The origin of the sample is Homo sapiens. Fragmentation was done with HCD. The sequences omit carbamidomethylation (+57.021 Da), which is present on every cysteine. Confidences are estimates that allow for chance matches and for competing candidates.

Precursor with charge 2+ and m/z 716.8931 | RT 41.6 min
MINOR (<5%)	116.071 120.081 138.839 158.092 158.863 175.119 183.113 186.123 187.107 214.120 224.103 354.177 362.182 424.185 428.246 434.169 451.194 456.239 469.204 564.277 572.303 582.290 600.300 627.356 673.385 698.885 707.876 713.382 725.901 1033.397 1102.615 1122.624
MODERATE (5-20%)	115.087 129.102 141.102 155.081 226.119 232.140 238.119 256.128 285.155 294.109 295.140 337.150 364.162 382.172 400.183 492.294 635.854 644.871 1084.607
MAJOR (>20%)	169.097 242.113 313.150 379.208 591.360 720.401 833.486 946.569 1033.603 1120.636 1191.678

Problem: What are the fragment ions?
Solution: 175.12 -> y1 +R, 232.14 -> y2 +G, 379.21 -> y3 +F, 492.29 -> y4 +L, 591.36 -> y5 +V, 720.40 -> y6 +E, 833.49 -> y7 +I, 946.57 -> y8 +L, 1033.60 -> y9 +S, 1120.64 -> y10 +S, 1191.68 -> y11 +A, 644.87 -> y12++ +P, 673.39 -> y13++ +G, 242.11 -> b3 +SGP, 313.15 -> b4 +A, 400.18 -> b5 +S, 600.30 -> b7 +SL, 713.38 -> b8 +I, 158.09 -> y1-NH3, 362.18 -> y3-NH3, 1102.62 -> y10-H2O, 635.85 -> y12-H2O++, 224.10 -> b3-H2O, 295.14 -> b4-H2O, 382.17 -> b5-H2O, 469.20 -> b6-H2O, 582.29 -> b7-H2O, 214.12 -> a3, 285.16 -> a4, 572.30 -> a7, 141.10 -> internal-PA-CO, 155.08 -> internal-GP, 169.10 -> internal-PA, 226.12 -> internal-GPA, 238.12 -> internal-PAS-H2O, 256.13 -> internal-PAS, 120.08 -> imm F

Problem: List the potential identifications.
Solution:
  SGPASSLIEVLFGR	99%

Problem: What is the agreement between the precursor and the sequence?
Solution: With a calculated m/z of 716.8934, the error comes to -0.4 ppm.

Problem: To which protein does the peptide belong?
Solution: DNA-binding protein SMUBP-2 (IGHMBP2, P38935), residues 160 to 173.